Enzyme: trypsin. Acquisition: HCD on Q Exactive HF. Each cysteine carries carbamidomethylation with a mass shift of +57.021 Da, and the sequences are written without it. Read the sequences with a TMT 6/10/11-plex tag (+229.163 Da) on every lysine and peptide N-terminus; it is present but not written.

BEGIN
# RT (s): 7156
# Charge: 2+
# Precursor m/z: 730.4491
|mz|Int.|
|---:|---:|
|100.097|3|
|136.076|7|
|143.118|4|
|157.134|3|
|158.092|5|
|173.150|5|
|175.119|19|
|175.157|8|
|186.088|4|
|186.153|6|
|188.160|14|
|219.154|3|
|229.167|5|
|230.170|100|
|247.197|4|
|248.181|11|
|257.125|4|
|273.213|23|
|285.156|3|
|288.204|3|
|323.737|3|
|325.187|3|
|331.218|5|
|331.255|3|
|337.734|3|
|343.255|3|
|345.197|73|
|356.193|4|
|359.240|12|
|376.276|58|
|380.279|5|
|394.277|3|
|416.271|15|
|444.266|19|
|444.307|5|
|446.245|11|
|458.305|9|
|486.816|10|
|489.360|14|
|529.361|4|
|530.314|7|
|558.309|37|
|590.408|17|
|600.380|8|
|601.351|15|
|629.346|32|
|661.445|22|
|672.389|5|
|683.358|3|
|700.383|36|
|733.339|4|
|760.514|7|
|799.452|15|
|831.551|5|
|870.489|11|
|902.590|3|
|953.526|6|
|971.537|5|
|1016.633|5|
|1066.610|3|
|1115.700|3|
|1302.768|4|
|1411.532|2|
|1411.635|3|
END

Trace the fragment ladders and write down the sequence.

Precursor at m/z 730.4491 and 2+, hence neutral mass 1458.884 Da.

Take water plus a proton (19.018) as the start and read the y series from the C-terminus:
y1 376.276: +357.258 = K(+229.16)
y2 489.360: +113.084 = L/I
y3 590.408: +101.048 = T
y4 661.445: +71.037 = A
y5 760.514: +99.069 = V
y6 831.551: +71.037 = A
y7 902.590: +71.039 = A
y8 1016.633: +114.043 = N
y9 1115.700: +99.067 = V
Difference between MH+ and the last y ion: 344.19 = D with the terminal +229.16

Series: b; read from: N-terminus; start: a proton (1.007):
b1 345.197: +344.190 = D with the terminal +229.16
b2 444.266: +99.069 = V
b3 558.309: +114.043 = N
b4 629.346: +71.037 = A
b5 700.383: +71.037 = A
b6 799.452: +99.069 = V
b7 870.489: +71.037 = A
b8 971.537: +101.048 = T
Gap between the last b ion and the whole peptide (MH+, less water): 470.34 = a gap that could be K(+229.16) + L/I

The match is DVNAAVATIK (calculated mass 1458.881 Da). Telling L from I takes more than these masses.

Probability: 0.99
Peak assignments: 376.276 (y1 +K); 489.360 (y2 +I); 590.408 (y3 +T); 661.445 (y4 +A); 760.514 (y5 +V); 831.551 (y6 +A); 902.590 (y7 +A); 1016.633 (y8 +N); 1115.700 (y9 +V); 345.197 (b1 +D); 444.266 (b2 +V); 558.309 (b3 +N); 629.346 (b4 +A); 700.383 (b5 +A); 799.452 (b6 +V); 870.489 (b7 +A); 971.537 (b8 +T); 683.358 (b5-NH3); 953.526 (b8-H2O); 1066.610 (b9-H2O); 530.314 (a3); 601.351 (a4); 672.389 (a5); 158.092 (int NA-CO); 186.088 (int NA); 257.125 (int NAA); 285.156 (int VNA); 356.193 (int VNAA); 230.170 (whole tag)